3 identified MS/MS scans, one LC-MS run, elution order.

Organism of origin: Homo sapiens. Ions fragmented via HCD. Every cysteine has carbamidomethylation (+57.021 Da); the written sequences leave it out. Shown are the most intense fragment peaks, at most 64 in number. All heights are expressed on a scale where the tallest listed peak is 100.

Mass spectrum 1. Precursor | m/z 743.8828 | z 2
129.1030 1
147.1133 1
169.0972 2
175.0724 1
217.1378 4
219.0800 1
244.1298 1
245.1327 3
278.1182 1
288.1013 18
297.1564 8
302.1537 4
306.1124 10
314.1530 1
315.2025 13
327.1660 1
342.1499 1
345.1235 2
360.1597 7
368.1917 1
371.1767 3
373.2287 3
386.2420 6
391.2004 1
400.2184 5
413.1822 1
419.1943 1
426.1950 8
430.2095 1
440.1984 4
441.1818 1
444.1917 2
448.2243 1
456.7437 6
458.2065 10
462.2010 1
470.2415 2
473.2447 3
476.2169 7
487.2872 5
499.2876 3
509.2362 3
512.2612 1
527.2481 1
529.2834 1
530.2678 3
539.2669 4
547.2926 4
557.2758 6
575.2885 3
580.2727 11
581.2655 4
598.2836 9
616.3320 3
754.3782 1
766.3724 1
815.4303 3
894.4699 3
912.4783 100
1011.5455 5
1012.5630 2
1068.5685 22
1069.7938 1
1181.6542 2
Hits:
  SSMLGVPAQETAPAK | confident, 99%
Precursor error: +0.9 ppm
Intensity explained: 76%
Peak assignments:
129.1030 1 y1-H2O
147.1133 1 y1
169.0972 2 internal PA
175.0724 1 b2
217.1378 4 internal ML-CO
219.0800 1 internal SM
244.1298 1 ?
245.1327 3 internal ML
278.1182 1 a3
288.1013 18 b3-H2O
297.1564 8 internal PAQ
302.1537 4 internal MLG
306.1124 10 b3
314.1530 1 ?
315.2025 13 y3
327.1660 1 ?
342.1499 1 ?
345.1235 2 ?
360.1597 7 ?
368.1917 1 ?
371.1767 3 ?
373.2287 3 ?
386.2420 6 y4
391.2004 1 a4
400.2184 5 ?
413.1822 1 ?
419.1943 1 b4
426.1950 8 ?
430.2095 1 ?
440.1984 4 ?
441.1818 1 ?
444.1917 2 ?
448.2243 1 y9-NH3^2
456.7437 6 y9^2
458.2065 10 b5-H2O
462.2010 1 ?
470.2415 2 ?
473.2447 3 ?
476.2169 7 b5
487.2872 5 y5
499.2876 3 ?
509.2362 3 ?
512.2612 1 ?
527.2481 1 internal PAQET
529.2834 1 ?
530.2678 3 ?
539.2669 4 ?
547.2926 4 a6
557.2758 6 b6-H2O
575.2885 3 b6
580.2727 11 ?
581.2655 4 ?
598.2836 9 internal PAQETA
616.3320 3 y6
754.3782 1 ?
766.3724 1 ?
815.4303 3 y8
894.4699 3 y9-H2O
912.4783 100 y9
1011.5455 5 y10
1012.5630 2 ?
1068.5685 22 y11
1069.7938 1 ?
1181.6542 2 y12

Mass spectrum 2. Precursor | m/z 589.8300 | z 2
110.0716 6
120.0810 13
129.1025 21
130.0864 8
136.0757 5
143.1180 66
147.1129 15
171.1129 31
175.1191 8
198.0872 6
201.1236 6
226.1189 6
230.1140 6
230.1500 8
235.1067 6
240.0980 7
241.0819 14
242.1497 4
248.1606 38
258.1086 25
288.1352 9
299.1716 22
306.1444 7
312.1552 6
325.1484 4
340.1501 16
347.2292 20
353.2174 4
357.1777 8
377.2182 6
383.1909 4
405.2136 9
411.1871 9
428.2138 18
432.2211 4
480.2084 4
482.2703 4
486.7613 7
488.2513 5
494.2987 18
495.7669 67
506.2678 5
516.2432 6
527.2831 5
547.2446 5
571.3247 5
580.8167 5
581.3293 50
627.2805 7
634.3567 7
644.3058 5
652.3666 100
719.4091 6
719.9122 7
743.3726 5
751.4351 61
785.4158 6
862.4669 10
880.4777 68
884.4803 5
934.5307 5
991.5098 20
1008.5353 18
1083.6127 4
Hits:
  GLQEVASFVTK | fairly confident, 90%
Precursor error: +9.5 ppm
Intensity explained: 81%
Peak assignments:
110.0716 6 ?
120.0810 13 imm(F)
129.1025 21 y1-H2O
130.0864 8 y1-NH3
136.0757 5 ?
143.1180 66 a2
147.1129 15 y1
171.1129 31 b2
175.1191 8 ?
198.0872 6 ?
201.1236 6 internal VT
226.1189 6 ?
230.1140 6 internal QE-CO
230.1500 8 y2-H2O
235.1067 6 internal SF
240.0980 7 internal QE-H2O
241.0819 14 ?
242.1497 4 internal LQ
248.1606 38 y2
258.1086 25 internal QE
288.1352 9 internal ASF-H2O
299.1716 22 b3
306.1444 7 internal ASF
312.1552 6 ?
325.1484 4 ?
340.1501 16 ?
347.2292 20 y3
353.2174 4 ?
357.1777 8 internal QEV
377.2182 6 ?
383.1909 4 ?
405.2136 9 internal VASF
411.1871 9 b4-NH3
428.2138 18 b4
432.2211 4 ?
480.2084 4 ?
482.2703 4 ?
486.7613 7 ?
488.2513 5 ?
494.2987 18 y4
495.7669 67 y9-H2O^2
506.2678 5 ?
516.2432 6 ?
527.2831 5 b5
547.2446 5 ?
571.3247 5 ?
580.8167 5 precursor-H2O^2
581.3293 50 y5
627.2805 7 ?
634.3567 7 y6-H2O
644.3058 5 ?
652.3666 100 y6
719.4091 6 ?
719.9122 7 ?
743.3726 5 ?
751.4351 61 y7
785.4158 6 ?
862.4669 10 y8-H2O
880.4777 68 y8
884.4803 5 ?
934.5307 5 ?
991.5098 20 y9-NH3
1008.5353 18 y9
1083.6127 4 ?

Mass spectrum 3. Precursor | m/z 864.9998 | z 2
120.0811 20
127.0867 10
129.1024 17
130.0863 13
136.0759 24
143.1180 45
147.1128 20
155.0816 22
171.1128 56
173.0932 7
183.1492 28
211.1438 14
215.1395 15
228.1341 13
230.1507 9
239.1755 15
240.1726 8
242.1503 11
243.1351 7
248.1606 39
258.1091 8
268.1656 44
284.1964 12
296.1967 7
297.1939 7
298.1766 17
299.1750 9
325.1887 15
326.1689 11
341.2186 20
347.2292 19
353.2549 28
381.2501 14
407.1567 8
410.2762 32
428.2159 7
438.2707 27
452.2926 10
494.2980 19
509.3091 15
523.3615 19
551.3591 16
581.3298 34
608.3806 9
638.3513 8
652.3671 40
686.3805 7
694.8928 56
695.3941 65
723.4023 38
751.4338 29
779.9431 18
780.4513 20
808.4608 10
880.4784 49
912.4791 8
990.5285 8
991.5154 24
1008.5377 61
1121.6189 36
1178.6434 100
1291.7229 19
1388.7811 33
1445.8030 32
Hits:
  AVLGPLGLQEVASFVTK | confident, 99%
Precursor error: +1.7 ppm
Intensity explained: 86%
Peak assignments:
120.0811 20 imm(F)
127.0867 10 internal GP-CO
129.1024 17 y1-H2O
130.0863 13 y1-NH3
136.0759 24 ?
143.1180 45 a2
147.1128 20 y1
155.0816 22 internal GP
171.1128 56 b2
173.0932 7 ?
183.1492 28 internal PL-CO
211.1438 14 internal PL
215.1395 15 ?
228.1341 13 ?
230.1507 9 y2-H2O
239.1755 15 ?
240.1726 8 ?
242.1503 11 internal LQ
243.1351 7 ?
248.1606 39 y2
258.1091 8 internal QE
268.1656 44 internal LGP
284.1964 12 b3
296.1967 7 ?
297.1939 7 ?
298.1766 17 ?
299.1750 9 ?
325.1887 15 internal GPLG
326.1689 11 ?
341.2186 20 b4
347.2292 19 y3
353.2549 28 ?
381.2501 14 internal LGPL
407.1567 8 ?
410.2762 32 a5
428.2159 7 internal GLQE
438.2707 27 b5
452.2926 10 ?
494.2980 19 y4
509.3091 15 internal PLGLQ
523.3615 19 a6
551.3591 16 b6
581.3298 34 y5
608.3806 9 b7
638.3513 8 internal PLGLQE
652.3671 40 y6
686.3805 7 y13-NH3^2
694.8928 56 y13^2
695.3941 65 y13^2 13C
723.4023 38 y14^2
751.4338 29 y7
779.9431 18 y15^2
780.4513 20 y15^2 13C
808.4608 10 ?
880.4784 49 y8
912.4791 8 ?
990.5285 8 y9-H2O
991.5154 24 y9-NH3
1008.5377 61 y9
1121.6189 36 y10
1178.6434 100 y11
1291.7229 19 y12
1388.7811 33 y13
1445.8030 32 y14